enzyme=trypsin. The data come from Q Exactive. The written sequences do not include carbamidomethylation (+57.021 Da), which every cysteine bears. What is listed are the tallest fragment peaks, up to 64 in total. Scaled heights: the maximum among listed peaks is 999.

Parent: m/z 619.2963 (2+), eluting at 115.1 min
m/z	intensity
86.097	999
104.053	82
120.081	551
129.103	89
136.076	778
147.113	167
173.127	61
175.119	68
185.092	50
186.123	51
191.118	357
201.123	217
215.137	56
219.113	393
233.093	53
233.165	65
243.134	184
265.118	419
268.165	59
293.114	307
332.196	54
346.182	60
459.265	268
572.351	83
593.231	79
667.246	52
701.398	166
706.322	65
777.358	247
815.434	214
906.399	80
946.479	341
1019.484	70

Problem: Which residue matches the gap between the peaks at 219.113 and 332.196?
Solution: The spacing comes out at 113.083. That corresponds to leucine or isoleucine (L/I), residue mass 113.084.

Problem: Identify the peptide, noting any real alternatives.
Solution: AFLEALDGNCK
P(correct): 0.99

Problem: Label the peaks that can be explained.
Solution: 86.097: imm(L/I), 120.081: imm(F), 219.113: b2, 191.118: a2, 777.358: y7, 243.134: int(LE), 147.113: y1, 129.103: y1-18, 906.399: y8, 593.231: y5, 1019.484: y9, 706.322: y6, 215.137: int(LE-28), 332.196: b3
Apparently also in the isolation window: YEMNELLNGR (2+, m/z 619.79): 175.119: y1, 293.114: b2, 346.182: y3, 459.265: y4, 572.351: y5, 701.398: y6, 815.434: y7, 946.479: y8